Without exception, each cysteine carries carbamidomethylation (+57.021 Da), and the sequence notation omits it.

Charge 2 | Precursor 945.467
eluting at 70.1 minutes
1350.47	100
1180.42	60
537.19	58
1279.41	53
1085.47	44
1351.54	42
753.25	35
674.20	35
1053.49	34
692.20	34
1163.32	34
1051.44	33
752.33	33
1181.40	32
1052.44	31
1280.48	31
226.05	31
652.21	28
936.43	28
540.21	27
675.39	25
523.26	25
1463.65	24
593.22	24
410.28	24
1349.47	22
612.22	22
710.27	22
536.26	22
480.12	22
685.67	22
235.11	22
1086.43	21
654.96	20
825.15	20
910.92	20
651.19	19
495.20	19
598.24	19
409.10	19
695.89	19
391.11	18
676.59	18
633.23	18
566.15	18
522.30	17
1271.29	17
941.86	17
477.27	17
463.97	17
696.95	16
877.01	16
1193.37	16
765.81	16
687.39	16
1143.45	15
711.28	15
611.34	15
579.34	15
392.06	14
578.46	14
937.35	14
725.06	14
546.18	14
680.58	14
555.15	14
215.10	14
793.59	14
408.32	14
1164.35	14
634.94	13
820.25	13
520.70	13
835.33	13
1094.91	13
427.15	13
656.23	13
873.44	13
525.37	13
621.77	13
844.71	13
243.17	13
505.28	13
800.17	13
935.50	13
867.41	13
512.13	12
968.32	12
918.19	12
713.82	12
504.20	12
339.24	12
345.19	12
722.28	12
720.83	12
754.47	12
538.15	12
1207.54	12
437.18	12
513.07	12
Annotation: 480.12 y4, 537.19 y5 +G, 652.21 y6 +D, 753.25 y7 +T, 1052.44 y10 +GEI, 1180.42 y11 +Q, 1279.41 y12 +V, 1350.47 y13 +A, 1463.65 y14 +I, 873.44 y17^2 +GPQ, 427.15 b5, 540.21 b6 +I, 611.34 b7 +A, 710.27 b8 +V, 409.10 b5-18, 523.26 b6-17, 593.22 b7-18, 692.20 b8-18, 512.13 a6, 936.43 p-18^2, 538.15 y5+i, 1181.40 y11+i, 1280.48 y12+i, 1351.54 y13+i
Putative peptide: GSGPQIAVQGEITDGN(+0.98)FAK (medium)

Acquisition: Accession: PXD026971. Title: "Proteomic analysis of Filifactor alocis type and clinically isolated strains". Origin (species): Filifactor alocis. Protein digestion was performed with trypsin. The mass spectrometer used was Orbitrap Fusion, with HCD as the fragmentation method. Expect fragment mass errors of up to 0.5 m/z.